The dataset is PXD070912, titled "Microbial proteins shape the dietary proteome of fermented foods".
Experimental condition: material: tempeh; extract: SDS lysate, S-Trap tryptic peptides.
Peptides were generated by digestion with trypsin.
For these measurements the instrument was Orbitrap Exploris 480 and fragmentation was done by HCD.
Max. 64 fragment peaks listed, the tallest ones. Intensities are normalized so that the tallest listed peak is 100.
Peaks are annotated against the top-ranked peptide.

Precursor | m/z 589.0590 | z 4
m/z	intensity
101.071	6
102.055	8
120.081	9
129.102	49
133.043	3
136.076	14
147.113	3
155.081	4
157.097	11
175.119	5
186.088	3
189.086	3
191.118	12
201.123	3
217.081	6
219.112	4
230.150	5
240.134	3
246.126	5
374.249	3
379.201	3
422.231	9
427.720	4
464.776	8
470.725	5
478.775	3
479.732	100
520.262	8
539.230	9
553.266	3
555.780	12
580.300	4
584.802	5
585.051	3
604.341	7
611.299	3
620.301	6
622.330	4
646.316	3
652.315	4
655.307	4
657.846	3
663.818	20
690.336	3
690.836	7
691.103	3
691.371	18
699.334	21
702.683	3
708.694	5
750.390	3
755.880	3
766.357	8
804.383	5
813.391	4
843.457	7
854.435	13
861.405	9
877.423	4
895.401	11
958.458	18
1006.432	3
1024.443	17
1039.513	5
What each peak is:
101.071: Imm-Q
102.055: Imm-E
136.076: Imm-Y
175.119: y1
230.150: b2
374.249: y3
422.231: b7(2+)
427.720: y7(2+)
478.775: b8(2+)
520.262: y9(2+)
555.780: y10(2+)
584.802: parent-NH3(4+)
585.051: parent-NH3(4+) iso1
604.341: y5
611.299: y11-H2O(2+)
620.301: y11(2+)
622.330: b11(2+)
655.307: y12-NH3(2+)
657.846: b12(2+)
663.818: y12(2+)
690.336: y13-H2O(2+)
691.371: y6
699.334: y13(2+)
708.694: y19(3+)
750.390: b14(2+)
755.880: y14(2+)
804.383: y15-H2O(2+)
813.391: y15(2+)
843.457: b7
854.435: y7
877.423: y16(2+)
1039.513: y9
What it could be:
1. TKEKLQDIASEAGQYSTEKAR (confidence 90%)
Modifications: none
Chemical formula: C99H165N29O37
Calculated monoisotopic mass: 2352.1921 Da
Precursor mass error: +6.3 ppm
Bonds covered: 14 of 20
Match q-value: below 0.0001